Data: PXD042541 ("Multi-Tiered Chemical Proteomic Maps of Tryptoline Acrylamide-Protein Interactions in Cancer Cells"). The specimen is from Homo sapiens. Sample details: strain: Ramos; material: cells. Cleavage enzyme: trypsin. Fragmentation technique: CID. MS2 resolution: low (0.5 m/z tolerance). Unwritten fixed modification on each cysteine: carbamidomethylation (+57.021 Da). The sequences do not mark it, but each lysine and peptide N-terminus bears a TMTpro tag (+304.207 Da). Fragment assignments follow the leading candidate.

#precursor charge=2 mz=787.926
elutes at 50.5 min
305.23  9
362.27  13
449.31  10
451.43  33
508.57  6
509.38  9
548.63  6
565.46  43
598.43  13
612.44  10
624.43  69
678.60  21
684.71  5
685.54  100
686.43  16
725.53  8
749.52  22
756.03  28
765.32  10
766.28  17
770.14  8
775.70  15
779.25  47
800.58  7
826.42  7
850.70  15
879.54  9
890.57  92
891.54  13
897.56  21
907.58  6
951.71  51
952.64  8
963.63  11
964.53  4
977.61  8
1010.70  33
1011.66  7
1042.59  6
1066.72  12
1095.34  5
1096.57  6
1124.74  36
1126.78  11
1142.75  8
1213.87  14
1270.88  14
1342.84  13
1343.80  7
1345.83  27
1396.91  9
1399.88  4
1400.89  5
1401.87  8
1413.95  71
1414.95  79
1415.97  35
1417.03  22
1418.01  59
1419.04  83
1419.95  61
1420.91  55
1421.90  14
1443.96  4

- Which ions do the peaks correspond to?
  451.43: y1 +K
598.43: y2 +F
685.54: y3 +S
800.58: y4 +D
963.63: y5 +Y
1126.78: y6 +Y
1213.87: y7 +S
362.27: b1 +G
449.31: b2 +S
612.44: b3 +Y
775.70: b4 +Y
890.57: b5 +D
977.61: b6 +S
1124.74: b7 +F
1096.57: a7
779.25: parent-H2O++
686.43: y3 M+1
891.54: b5 M+1
964.53: y5 M+1

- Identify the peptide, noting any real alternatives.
  #1 GSYYDSFK [99%]